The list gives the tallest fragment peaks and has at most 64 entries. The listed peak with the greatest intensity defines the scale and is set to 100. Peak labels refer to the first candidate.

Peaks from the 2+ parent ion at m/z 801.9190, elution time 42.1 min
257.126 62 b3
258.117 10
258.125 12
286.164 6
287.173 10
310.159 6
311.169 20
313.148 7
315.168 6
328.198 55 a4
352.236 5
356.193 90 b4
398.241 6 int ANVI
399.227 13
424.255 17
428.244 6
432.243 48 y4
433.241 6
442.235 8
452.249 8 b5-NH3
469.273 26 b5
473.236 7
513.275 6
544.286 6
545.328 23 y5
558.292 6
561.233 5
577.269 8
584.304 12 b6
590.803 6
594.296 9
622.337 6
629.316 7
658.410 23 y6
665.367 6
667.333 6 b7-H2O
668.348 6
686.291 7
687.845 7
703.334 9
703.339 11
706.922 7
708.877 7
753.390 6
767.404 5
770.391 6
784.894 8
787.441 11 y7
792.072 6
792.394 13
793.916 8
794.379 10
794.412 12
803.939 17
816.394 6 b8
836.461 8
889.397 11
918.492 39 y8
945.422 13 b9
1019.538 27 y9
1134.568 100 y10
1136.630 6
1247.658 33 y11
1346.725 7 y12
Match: AANVIDTMELIGEVK
Assignment confidence: 99%
Monoisotopic mass: 1601.8335 Da
Backbone bonds with an ion: 9 of 14
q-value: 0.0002
Protein: ribose-phosphate diphosphokinase (prs, A0A1G5BPX1)
Protein positions: 199-213
Observed mass: 1601.823 Da

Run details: Species: Flavobacterium sp. F52. Experimental condition: material: whole cells; medium: minimal A medium with glucose. Digestion enzyme: trypsin. Measurements were performed with Orbitrap Fusion as the instrument.